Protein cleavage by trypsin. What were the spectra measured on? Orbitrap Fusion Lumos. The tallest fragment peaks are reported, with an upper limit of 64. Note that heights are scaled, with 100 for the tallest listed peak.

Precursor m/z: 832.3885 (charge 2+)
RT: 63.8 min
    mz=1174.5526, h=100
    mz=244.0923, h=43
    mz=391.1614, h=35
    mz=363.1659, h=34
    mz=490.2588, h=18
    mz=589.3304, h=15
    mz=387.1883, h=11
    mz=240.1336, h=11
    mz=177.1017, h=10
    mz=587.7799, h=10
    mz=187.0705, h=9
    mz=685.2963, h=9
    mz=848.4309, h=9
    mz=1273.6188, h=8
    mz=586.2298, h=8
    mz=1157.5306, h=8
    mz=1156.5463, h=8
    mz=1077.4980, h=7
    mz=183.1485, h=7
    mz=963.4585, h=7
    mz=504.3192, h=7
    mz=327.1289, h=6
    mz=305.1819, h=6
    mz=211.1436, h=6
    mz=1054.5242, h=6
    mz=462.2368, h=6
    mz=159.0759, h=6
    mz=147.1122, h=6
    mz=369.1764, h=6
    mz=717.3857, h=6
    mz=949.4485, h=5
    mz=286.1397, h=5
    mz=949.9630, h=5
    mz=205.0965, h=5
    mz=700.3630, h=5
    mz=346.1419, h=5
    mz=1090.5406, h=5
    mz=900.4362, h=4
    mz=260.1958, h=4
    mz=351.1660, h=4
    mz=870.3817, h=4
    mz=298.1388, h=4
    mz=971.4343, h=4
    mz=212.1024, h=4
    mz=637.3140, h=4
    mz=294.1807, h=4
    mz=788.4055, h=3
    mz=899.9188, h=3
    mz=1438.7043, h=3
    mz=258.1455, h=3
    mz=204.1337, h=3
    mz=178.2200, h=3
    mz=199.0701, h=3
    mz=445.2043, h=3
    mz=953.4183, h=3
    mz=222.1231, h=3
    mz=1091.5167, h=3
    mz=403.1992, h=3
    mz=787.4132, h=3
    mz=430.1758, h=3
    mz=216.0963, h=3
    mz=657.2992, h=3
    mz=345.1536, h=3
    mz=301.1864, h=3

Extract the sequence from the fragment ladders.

With m/z 832.3885 and charge 2+, the precursor has a neutral mass of 1662.762 Da.

y series, C-terminal residue first, counted from water plus a proton (19.018):
y1 147.1122: +128.0944 = K
y2 204.1337: +57.0215 = G
y3 305.1819: +101.0482 = T
y5 490.2588: +185.0769 = tentatively A + N, or G + Q, order unknown
y6 589.3304: +99.0716 = V
y7 717.3857: +128.0553 = Q
y8 848.4309: +131.0452 = M
y9 963.4585: +115.0276 = D
y10 1077.4980: +114.0395 = N
y11 1174.5526: +97.0546 = P
y12 1273.6188: +99.0662 = V
The whole peptide (MH+) lies 390.15 above the last y ion, matching a gap, not read here

b ladder, starting at 1.007 for a proton, read from the N-terminus:
b? 187.0705: +186.0632 = tentatively W, or A + D, or E + G, order unknown
b? 244.0923: +57.0218 = G
b? 391.1614: +147.0691 = F

Result: [gap 186.0632]GFVPNDMQV[gap 185.0769]TGK, incomplete where a mass is shown.

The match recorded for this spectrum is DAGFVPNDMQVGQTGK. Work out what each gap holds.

186.0632 Da is DA, whose residues add up to 186.064.
185.0769 Da is GQ, whose residues add up to 185.080.
The peptide's calculated mass is 1662.767 Da.

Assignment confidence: 99%
Fragment assignments: y1 (147.11) | y2 (204.13) | y3 (305.18) | y5 (490.26) | y6 (589.33) | y7 (717.39) | y8 (848.43) | y9 (963.46) | y10 (1077.50) | y11 (1174.55) | y11^2 (587.78) | y12 (1273.62) | y12^2 (637.31) | b2 (187.07) | b3 (244.09) | b4 (391.16) | y7-NH3 (700.36) | y11-H2O (1156.55) | y11-NH3 (1157.53) | a2 (159.08) | a3 (216.10) | a4 (363.17) | int. GF-CO (177.10) | int. GF (205.10) | int. PN (212.10) | int. PND (327.13) | int. PNDMQ (586.23) | int. PNDMQV (685.30)